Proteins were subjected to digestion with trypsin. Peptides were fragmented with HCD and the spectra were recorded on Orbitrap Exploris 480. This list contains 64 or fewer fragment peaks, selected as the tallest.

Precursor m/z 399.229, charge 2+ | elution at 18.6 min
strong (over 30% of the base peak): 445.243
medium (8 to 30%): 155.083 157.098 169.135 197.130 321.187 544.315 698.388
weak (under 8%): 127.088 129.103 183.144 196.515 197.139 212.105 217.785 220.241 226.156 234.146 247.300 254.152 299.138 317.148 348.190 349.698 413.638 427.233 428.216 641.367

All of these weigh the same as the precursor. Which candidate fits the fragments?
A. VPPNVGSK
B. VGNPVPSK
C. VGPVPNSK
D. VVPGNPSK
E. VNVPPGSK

Option C, VGPVPNSK. Per candidate, the matched b and y ions number 4 for A, 6 for B, 10 for C, 4 for D and 3 for E.

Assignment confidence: 0.99
Peak labels: 127.088 [internal GP-CO]; 129.103 [a2]; 155.083 [internal GP]; 157.098 [b2]; 169.135 [internal PV-CO]; 197.130 [internal PV]; 212.105 [internal PN]; 226.156 [a3]; 234.146 [y2]; 254.152 [b3]; 299.138 [internal PNS]; 321.187 [y6++]; 348.190 [y3]; 349.698 [y7++]; 427.233 [y4-H2O]; 428.216 [y4-NH3]; 445.243 [y4]; 544.315 [y5]; 641.367 [y6]; 698.388 [y7]